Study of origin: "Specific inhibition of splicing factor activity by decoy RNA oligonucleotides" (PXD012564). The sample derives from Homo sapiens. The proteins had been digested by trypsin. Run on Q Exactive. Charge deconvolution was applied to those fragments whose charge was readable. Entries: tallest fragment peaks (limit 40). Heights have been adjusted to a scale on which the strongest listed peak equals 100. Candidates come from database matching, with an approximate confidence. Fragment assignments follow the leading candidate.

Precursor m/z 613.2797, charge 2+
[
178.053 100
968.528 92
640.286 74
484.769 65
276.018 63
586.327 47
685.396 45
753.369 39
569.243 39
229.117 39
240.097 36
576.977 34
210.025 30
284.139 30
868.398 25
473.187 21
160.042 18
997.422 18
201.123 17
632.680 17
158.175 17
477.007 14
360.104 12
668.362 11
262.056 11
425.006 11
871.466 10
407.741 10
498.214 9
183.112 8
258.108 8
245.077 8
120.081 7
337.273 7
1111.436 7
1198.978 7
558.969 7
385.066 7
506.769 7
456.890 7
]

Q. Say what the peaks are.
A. 201.123 -> a2, 229.117 -> b2, 360.104 -> int(DED), 473.187 -> b4, 498.214 -> y3, 569.243 -> y4, 640.286 -> y5, 753.369 -> y6, 868.398 -> y7

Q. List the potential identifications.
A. LDEDLAAYC(+57.02)R [confident]

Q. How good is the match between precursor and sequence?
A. Taking 613.2795 as the calculated m/z, the error equals +0.3 ppm.

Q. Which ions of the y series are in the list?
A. y3, y4, y5, y6 and y7.